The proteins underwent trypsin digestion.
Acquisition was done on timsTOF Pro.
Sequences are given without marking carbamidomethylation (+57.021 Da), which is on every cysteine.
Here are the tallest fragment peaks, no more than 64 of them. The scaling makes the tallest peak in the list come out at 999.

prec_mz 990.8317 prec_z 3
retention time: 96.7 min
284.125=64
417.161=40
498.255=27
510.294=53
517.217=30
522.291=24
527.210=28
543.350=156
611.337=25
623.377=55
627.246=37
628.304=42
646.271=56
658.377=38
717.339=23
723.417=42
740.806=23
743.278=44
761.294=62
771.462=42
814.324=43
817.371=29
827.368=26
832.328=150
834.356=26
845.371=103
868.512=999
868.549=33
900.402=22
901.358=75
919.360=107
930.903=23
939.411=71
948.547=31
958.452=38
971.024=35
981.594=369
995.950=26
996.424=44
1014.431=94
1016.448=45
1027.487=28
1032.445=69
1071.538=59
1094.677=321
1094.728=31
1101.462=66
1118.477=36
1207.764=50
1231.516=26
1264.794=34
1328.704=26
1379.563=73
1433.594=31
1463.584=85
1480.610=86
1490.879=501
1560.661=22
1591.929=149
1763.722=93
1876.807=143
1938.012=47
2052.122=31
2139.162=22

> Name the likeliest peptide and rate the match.
DAETQTDASISMETPEGIILPLDPVSLK [confident]

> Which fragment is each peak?
y5 at 543.350, y6 at 658.377, y7 at 771.462, y8 at 868.512, y9 at 981.594, y10 at 1094.677, y11 at 1207.764, y12 at 1264.794, y14 at 1490.879, y15 at 1591.929, y19 at 2052.122, y20 at 2139.162, b4 at 417.161, b6 at 646.271, b7 at 761.294, b8 at 832.328, b9 at 919.360, b10 at 1032.445, b13 at 1379.563, b14 at 1480.610, b17 at 1763.722, b18 at 1876.807, b5-H2O at 527.210, b7-H2O at 743.278, b8-H2O at 814.324, b9-H2O at 901.358, b10-H2O at 1014.431, b11-H2O at 1101.462, b14-NH3 at 1463.584, PEG internal at 284.125, PEGII internal at 510.294, PLDPV internal at 522.291, PEGIIL internal at 623.377

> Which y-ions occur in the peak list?
y5, y6, y7, y8, y9, y10, y11, y12, y14, y15, y19 and y20.

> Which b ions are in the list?
b4, b6, b7, b8, b9, b10, b13, b14, b17 and b18.

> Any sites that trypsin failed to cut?
No.